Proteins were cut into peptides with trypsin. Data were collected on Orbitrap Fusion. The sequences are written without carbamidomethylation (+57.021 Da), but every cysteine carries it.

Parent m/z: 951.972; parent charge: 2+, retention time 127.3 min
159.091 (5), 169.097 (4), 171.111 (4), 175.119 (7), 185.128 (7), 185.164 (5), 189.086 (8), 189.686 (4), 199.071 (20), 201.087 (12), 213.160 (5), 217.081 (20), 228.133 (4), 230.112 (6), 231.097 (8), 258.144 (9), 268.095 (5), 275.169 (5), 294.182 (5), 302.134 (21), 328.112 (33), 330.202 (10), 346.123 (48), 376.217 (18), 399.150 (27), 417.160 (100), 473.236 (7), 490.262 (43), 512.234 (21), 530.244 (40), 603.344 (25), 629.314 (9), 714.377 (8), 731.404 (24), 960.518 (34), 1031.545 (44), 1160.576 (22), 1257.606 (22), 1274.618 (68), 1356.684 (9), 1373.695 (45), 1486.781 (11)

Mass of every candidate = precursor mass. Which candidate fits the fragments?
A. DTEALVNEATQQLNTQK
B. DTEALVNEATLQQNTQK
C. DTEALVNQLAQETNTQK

Answer A: DTEALVNEATQQLNTQK.

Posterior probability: 0.99
Assigned peaks:
- y2+, 275.169
- y3+, 376.217
- y4+, 490.262
- y5+, 603.344
- y6+, 731.404
- y8+, 960.518
- y9+, 1031.545
- y10+, 1160.576
- y11+, 1274.618
- y12+, 1373.695
- y13+, 1486.781
- b2+, 217.081
- b3+, 346.123
- b4+, 417.160
- b5+, 530.244
- b6+, 629.314
- y2-NH3+, 258.144
- y4-NH3+, 473.236
- y6-NH3+, 714.377
- y11-NH3+, 1257.606
- y12-NH3+, 1356.684
- b2-H2O+, 199.071
- b3-H2O+, 328.112
- b4-H2O+, 399.150
- b5-H2O+, 512.234
- a2+, 189.086
- int(AL), 185.128
- int(LV-CO), 185.164
- int(EA), 201.087
- int(LV), 213.160
- int(LN), 228.133
- int(TQ), 230.112
- int(TE), 231.097
- int(TEA), 302.134